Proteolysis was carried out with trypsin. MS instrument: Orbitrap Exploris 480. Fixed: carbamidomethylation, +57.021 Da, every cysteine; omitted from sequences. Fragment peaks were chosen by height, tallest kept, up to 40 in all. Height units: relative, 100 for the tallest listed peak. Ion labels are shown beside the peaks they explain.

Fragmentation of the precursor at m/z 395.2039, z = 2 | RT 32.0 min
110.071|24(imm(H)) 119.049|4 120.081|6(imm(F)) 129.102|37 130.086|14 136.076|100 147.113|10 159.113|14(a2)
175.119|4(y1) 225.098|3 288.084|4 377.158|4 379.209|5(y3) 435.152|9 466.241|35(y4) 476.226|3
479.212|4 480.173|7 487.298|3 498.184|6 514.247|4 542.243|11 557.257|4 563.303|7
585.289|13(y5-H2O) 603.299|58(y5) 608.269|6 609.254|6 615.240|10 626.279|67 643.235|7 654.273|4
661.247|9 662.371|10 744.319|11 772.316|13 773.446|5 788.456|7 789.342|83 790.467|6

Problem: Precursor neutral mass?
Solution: Taking the proton mass 1.00728 off the m/z and then multiplying by 2 gives 788.393 Da.

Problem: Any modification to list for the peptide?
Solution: None to report.

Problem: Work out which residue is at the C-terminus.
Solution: Arginine (R)

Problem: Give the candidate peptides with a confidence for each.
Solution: SVHSFGR [good, 95%]

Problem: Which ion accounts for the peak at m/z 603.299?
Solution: The ion at m/z 603.299 is y5, corresponding to the last 5 residues (HSFGR), charge 1+.

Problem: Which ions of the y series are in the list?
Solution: y1, y3, y4 and y5.